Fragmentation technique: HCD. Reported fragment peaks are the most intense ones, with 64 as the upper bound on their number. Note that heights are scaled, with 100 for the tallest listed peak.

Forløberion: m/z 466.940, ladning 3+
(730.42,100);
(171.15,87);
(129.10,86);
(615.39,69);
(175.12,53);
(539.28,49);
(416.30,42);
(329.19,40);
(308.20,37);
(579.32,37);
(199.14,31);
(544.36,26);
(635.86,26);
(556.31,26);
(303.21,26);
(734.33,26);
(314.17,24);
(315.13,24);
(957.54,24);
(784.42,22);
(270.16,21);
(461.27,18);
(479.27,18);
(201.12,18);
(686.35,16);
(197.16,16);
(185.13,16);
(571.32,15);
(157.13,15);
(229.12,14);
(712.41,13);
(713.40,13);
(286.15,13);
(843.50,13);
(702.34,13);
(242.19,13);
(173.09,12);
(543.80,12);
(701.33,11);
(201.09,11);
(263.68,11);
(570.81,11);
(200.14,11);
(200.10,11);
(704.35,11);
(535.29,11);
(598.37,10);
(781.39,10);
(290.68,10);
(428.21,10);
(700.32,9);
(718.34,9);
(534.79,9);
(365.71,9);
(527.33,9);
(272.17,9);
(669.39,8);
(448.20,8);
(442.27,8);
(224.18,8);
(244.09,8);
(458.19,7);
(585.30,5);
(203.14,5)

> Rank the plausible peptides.
KLAENIDAQLKR (prob. 99%)

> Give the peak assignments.
157.13 is internal LA-CO; 173.09 is internal AE-CO; 175.12 is y1; 185.13 is internal LA; 200.10 is internal AQ; 200.14 is y3-NH3(2+); 201.09 is internal AE; 201.12 is internal ID-CO; 224.18 is b2-H2O; 229.12 is internal ID; 242.19 is b2; 244.09 is internal EN; 303.21 is y2; 308.20 is y5(2+); 314.17 is internal LAE; 315.13 is internal AEN; 365.71 is y6(2+); 416.30 is y3; 428.21 is internal LAEN; 442.27 is b4; 461.27 is precursor-NH3(3+); 479.27 is y8(2+); 527.33 is y4-NH3; 534.79 is y9-H2O(2+); 535.29 is y9-H2O(2+) isotope; 539.28 is b5-NH3; 543.80 is y9(2+); 556.31 is b5; 570.81 is y10-NH3(2+); 579.32 is y10(2+); 598.37 is y5-NH3; 615.39 is y5; 635.86 is y11(2+); 669.39 is b6; 712.41 is y6-H2O; 730.42 is y6; 784.42 is b7; 843.50 is y7; 957.54 is y8